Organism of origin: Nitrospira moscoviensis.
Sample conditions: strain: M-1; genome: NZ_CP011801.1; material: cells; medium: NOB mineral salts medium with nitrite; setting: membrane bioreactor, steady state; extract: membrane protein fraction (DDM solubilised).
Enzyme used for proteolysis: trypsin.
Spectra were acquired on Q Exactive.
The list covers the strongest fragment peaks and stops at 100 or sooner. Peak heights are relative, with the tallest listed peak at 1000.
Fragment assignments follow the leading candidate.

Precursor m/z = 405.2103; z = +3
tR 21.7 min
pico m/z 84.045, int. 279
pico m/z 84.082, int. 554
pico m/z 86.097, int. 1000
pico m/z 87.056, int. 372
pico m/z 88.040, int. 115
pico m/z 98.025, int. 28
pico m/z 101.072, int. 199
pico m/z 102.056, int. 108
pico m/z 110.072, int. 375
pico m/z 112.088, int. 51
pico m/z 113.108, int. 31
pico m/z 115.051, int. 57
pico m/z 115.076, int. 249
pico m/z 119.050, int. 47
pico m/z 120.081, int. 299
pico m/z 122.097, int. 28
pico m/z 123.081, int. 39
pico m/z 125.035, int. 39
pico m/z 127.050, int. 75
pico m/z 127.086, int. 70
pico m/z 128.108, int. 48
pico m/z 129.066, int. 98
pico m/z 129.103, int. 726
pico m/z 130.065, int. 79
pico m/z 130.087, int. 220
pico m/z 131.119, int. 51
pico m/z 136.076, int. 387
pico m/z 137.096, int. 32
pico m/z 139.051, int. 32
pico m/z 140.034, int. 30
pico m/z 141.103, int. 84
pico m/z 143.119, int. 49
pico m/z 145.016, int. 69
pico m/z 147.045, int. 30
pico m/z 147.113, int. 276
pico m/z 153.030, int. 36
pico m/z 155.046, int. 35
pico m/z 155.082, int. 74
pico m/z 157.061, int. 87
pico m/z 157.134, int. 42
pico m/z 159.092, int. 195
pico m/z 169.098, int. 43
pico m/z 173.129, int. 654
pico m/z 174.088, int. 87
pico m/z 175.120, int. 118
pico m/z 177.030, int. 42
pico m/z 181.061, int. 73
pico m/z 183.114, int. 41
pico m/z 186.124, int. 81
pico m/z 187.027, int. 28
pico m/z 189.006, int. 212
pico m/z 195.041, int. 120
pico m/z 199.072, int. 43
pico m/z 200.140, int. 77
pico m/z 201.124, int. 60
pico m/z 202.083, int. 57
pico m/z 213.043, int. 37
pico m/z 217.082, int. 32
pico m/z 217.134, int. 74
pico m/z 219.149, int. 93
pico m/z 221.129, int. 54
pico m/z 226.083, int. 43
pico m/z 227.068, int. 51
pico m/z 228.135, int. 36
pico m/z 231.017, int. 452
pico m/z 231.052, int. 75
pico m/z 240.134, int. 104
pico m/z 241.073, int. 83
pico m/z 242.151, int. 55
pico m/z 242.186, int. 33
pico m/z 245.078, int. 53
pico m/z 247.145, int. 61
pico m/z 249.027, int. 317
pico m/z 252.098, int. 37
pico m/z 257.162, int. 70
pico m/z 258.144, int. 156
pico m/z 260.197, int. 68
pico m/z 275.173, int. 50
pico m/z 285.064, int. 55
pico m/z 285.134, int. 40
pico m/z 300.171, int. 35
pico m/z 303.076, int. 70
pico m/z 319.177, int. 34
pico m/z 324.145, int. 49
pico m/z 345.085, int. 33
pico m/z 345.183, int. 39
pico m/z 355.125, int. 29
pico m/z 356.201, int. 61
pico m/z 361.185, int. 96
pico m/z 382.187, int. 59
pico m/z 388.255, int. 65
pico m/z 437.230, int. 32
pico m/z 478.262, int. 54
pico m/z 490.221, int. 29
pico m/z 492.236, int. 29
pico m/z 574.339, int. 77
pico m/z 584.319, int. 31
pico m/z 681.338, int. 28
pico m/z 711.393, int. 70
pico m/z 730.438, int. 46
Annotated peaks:
| m/z | ion |
|---|---|
| 147.113 | y1 |
| 275.173 | y2 |
| 388.255 | y3 |
| 574.339 | y4 |
| 711.393 | y5 |
| 356.201 | y5++ |
| 478.262 | y7++ |
| 319.177 | y7+++ |
| 202.083 | b2 |
| 129.103 | y1-H2O |
| 130.087 | y1-NH3 |
| 257.162 | y2-H2O |
| 258.144 | y2-NH3 |
| 87.056 | a1 |
| 174.088 | a2 |
| 382.187 | int PFH |
| 437.230 | int HWL |
| 84.045 | immonium Q-NH3 |
| 84.082 | immonium K-NH3 |
| 86.097 | immonium L/I |
| 101.072 | immonium Q |
| 110.072 | immonium H |
| 120.081 | immonium F |
| 159.092 | immonium W |
What it could be:
  NSGPFHWLQK, almost certain, 99%
Formula: C57H80N16O14 | Precursor mass error: +4.2 ppm | Intensity explained: 47% | Bonds covered: 7 of 9 | From protein: Rieske iron-sulfur protein (NITMOv2_4519, A0A0K2GIW0) | Protein's organism: Nitrospira moscoviensis | Measured neutral mass: 1212.609 Da